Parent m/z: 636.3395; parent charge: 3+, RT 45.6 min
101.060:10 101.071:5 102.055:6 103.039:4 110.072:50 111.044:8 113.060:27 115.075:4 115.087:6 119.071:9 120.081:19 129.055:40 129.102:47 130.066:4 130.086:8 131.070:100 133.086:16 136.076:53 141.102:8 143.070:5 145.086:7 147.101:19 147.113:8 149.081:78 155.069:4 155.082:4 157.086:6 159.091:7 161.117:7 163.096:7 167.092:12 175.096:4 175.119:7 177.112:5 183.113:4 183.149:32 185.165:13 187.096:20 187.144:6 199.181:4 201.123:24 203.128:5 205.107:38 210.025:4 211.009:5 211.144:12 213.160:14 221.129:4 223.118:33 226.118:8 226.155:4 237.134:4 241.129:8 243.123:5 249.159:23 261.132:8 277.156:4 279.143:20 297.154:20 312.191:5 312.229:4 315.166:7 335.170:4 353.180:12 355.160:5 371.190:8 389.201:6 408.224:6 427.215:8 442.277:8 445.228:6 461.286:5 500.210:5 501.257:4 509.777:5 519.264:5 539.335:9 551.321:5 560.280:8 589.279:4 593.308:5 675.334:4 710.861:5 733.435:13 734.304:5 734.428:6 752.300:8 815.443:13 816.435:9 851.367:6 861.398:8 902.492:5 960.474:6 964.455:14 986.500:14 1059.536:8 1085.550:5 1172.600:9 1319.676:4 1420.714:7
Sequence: IYPITFSVGNPQEWKK - confident, 99%
Modified residues: none
Molecular formula: C91H135N21O24
Theoretical neutral mass: 1905.9989 Da
Error: -1.2 ppm
Bond coverage: 8 of 15
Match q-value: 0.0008
Source protein: Glucoside xylosyltransferase 2 (GXYLT2, A0PJZ3)
Precursor neutral mass: 1905.997 Da
Marked peaks: y1 (147.113); y3 (461.286); y6 (815.443); y6^2 (408.224); y8 (986.500); y10 (1172.600); y11 (1319.676); y12 (1420.714); y12^2 (710.861); b2 (277.156); y1-H2O (129.102); y1-NH3 (130.086); a2 (249.159); Q immonium (101.071); E immonium (102.055); F immonium (120.081); Y immonium (136.076); W immonium (159.091)

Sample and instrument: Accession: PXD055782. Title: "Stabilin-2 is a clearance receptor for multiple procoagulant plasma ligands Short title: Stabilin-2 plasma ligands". The sample originates from Homo sapiens. Recorded for this sample: material: cultured cells incubated with human plasma; treatment: human plasma and biotin (TurboID proximity labeling); extract: streptavidin pull-down of biotinylated proteins. Digest: trypsin. Data were collected with HCD fragmentation on Q Exactive.